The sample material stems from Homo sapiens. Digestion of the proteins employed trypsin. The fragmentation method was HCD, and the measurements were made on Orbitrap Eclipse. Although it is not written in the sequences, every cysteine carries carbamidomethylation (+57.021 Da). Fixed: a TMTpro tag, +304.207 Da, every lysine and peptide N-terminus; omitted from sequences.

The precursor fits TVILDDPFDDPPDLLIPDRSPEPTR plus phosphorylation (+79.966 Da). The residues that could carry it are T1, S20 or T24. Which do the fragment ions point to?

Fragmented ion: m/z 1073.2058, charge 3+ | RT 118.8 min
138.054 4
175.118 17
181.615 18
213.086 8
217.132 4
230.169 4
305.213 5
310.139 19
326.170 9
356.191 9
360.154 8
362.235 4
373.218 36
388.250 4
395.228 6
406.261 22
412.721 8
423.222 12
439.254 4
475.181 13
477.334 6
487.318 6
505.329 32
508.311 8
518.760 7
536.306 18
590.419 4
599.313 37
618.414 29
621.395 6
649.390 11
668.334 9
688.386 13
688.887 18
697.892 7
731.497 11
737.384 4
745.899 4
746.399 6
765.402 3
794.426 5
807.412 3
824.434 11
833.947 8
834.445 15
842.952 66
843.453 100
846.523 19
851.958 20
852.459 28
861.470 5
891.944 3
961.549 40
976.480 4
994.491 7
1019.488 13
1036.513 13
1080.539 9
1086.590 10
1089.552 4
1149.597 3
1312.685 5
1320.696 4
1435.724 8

S20, not T24, is consistent with y3+ at 373.218 and y5+ at 599.313. The ions b2+ at 505.329, b3+ at 618.414 and b6+ at 961.549 fit S20 and not T1. S20 is the site: TVILDDPFDDPPDLLIPDRS(ph)PEPTR.

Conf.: very high
Peaks accounted for:
175.118 → y1+
213.086 → int. DP
305.213 → tag ion
310.139 → int. DPP
326.170 → int. PDL
356.191 → y3-NH3+
360.154 → int. DPF
373.218 → y3+
406.261 → b1+
412.721 → y7-H3PO4++
423.222 → int. PPDL
439.254 → int. PDLL
475.181 → int. DDPF
477.334 → a2+
487.318 → b2-H2O+
505.329 → b2+
518.760 → y9-H3PO4++
536.306 → int. PPDLL
590.419 → a3+
599.313 → y5+
618.414 → b3+
649.390 → int. PPDLLI
668.334 → y6-H3PO4+
688.386 → y12-H3PO4++
688.887 → y12-H3PO4++ M+1
731.497 → b4+
745.899 → y13-H3PO4++
746.399 → y13-H3PO4++ M+1
794.426 → y14-H3PO4++
824.434 → y7-H3PO4+
842.952 → y15-H3PO4++
843.453 → y15-H3PO4++ M+1
846.523 → b5+
891.944 → y15++
961.549 → b6+
1036.513 → y9-H3PO4+
1149.597 → y10-H3PO4+
1320.696 → b9+
1435.724 → b10+